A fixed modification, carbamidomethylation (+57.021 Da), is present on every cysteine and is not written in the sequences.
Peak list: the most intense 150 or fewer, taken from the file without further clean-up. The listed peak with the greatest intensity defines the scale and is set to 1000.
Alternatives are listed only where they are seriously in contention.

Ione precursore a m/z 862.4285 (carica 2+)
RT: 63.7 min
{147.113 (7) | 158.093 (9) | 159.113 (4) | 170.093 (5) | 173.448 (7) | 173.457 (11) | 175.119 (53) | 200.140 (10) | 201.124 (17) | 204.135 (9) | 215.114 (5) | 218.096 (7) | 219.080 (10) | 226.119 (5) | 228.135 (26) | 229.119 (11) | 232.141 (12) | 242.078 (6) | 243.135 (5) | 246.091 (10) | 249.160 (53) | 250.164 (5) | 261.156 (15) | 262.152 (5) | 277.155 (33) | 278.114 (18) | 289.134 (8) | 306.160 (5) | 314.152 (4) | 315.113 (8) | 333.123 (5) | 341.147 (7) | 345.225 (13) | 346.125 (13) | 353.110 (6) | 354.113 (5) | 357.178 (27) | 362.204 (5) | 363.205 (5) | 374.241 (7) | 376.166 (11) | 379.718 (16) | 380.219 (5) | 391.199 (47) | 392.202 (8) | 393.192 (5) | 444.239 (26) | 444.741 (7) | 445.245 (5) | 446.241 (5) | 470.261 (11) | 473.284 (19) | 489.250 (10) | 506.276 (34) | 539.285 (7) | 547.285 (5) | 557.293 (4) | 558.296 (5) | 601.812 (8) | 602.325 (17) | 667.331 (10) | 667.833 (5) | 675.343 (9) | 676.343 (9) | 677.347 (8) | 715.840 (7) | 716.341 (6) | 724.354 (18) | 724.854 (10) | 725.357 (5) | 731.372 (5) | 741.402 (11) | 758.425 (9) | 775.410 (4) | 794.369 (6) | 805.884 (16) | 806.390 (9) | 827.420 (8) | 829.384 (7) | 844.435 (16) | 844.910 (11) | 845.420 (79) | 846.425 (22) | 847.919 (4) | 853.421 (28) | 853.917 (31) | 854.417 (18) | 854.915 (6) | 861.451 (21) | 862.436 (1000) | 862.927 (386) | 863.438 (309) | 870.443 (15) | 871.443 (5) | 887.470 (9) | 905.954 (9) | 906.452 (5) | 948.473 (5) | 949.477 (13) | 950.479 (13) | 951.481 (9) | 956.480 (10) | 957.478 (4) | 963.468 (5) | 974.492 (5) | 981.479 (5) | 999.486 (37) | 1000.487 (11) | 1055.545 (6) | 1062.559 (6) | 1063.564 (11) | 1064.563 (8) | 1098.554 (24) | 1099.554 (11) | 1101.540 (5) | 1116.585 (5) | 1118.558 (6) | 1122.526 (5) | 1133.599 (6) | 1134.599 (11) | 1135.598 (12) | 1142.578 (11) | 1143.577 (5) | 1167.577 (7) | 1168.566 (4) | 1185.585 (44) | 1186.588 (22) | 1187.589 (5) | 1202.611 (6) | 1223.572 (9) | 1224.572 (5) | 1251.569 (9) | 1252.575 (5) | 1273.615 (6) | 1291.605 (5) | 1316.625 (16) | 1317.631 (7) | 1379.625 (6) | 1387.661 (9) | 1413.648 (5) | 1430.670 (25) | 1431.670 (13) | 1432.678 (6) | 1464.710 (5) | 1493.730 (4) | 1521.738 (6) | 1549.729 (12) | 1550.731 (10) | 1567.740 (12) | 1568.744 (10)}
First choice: LYNMSVEEREQLGR (confidence 99%)
Elemental formula: C72H118N22O25S; Monoisotopic mass: 1722.8359 Da; Error: +3.8 ppm; Cleavages seen: 12 of 13; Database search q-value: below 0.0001; Protein match: Glycosyltransferase, group 1 family protein (HMPREF0397_1952, D5RFG7); Protein positions: 361-374; Taxon: Fusobacterium nucleatum; Observed mass: 1722.842 Da
Annotated peaks:
158.093 y1-NH3
175.119 y1
201.124 VE-CO internal
215.114 y2-NH3
218.096 NM-CO internal
219.080 MS internal
229.119 VE internal
232.141 y2
246.091 NM internal
249.160 a2
250.164 a2 iso1
277.155 b2
278.114 YN internal
315.113 NMS-H2O internal
333.123 NMS internal
345.225 y3
391.199 b3
392.202 b3 iso1
444.239 y7 2+
444.741 y7 2+ iso1
445.245 y7 2+ iso2
473.284 y4
558.296 y9 2+
601.812 y10 2+
602.325 y5
667.331 y11 2+
667.833 y11 2+ iso1
715.840 y12-NH3 2+
716.341 y12-NH3 2+ iso1
724.354 y12 2+
724.854 y12 2+ iso1
725.357 y12 2+ iso2
741.402 y6-NH3
758.425 y6
805.884 y13 2+
806.390 y13 2+ iso1
853.421 prec-H2O 2+
853.917 prec-H2O 2+ iso1
854.417 prec-H2O 2+ iso2
854.915 prec-H2O 2+ iso3
870.443 y7-NH3
871.443 y7-NH3 iso1
887.470 y7
999.486 y8-NH3
1000.487 y8-NH3 iso1
1098.554 y9-NH3
1099.554 y9-NH3 iso1
1122.526 b9
1185.585 y10-NH3
1186.588 y10-NH3 iso1
1187.589 y10-NH3 iso2
1202.611 y10
1223.572 a10
1224.572 a10 iso1
1251.569 b10
1252.575 b10 iso1
1316.625 y11-NH3
1317.631 y11-NH3 iso1
1379.625 b11
1430.670 y12-NH3
1431.670 y12-NH3 iso1
1432.678 y12-NH3 iso2
1521.738 a13
1549.729 b13
1550.731 b13 iso1

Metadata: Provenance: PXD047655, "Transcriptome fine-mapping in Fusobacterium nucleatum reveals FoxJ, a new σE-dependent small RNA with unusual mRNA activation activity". This one is from Fusobacterium nucleatum subsp. nucleatum ATCC 23726. Experimental condition: strain: ATCC 23726; material: cells; genome: NZ_CP028109.1. Enzyme: trypsin. Acquisition: HCD on Orbitrap Fusion.